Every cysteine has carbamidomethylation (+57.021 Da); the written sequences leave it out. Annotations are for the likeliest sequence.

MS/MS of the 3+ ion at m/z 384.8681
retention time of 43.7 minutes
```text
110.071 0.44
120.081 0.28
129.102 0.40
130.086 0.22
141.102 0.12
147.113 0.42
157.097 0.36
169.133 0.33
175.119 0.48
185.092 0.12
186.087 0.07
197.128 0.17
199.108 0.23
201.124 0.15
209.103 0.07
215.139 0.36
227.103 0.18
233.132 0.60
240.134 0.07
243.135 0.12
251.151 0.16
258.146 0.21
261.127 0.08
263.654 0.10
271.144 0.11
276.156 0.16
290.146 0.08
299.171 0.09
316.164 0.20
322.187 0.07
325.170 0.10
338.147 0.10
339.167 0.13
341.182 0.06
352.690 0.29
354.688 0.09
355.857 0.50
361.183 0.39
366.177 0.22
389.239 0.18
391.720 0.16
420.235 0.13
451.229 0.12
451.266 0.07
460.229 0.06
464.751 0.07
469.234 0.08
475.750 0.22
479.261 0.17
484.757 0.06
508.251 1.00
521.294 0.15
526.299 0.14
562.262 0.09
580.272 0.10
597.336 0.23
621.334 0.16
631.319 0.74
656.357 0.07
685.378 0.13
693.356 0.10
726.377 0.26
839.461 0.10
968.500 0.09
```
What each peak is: y1 +K 147.113, y2 +E 276.156, y3 +L 389.239, y4 +H 526.299, y4++ 263.654, y5 +A 597.336, y5++ 299.171, y6 +E 726.377, y7 +L 839.461, y7++ 420.235, y8 +E 968.500, y8++ 484.757, y9+++ +P 355.857, b2 +SP 185.092, y1-H2O 129.102, y1-NH3 130.086, y2-H2O 258.146, y6-H2O++ 354.688, y8-H2O++ 475.750, a2 157.097, internal-AHL 322.187, internal-EAH 338.147, internal-LEAH 451.229, immonium H 110.071
Top hit: SPELEAHLEK, 99%
Theoretical neutral mass: 1151.5823 Da | Cleavages seen: 9 of 9 | Source protein: UTP--glucose-1-phosphate uridylyltransferase (galU, A0A857DJY5) | Location: 70-79 | Protein's organism: Dehalobacter restrictus | Neutral mass: 1151.582 Da | Stretches of unproven order: none

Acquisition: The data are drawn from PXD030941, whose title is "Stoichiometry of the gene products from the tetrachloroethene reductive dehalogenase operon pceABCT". organism=Dehalobacter restrictus. Protein cleavage by trypsin. MS/MS on Orbitrap Exploris 480, fragmentation by HCD.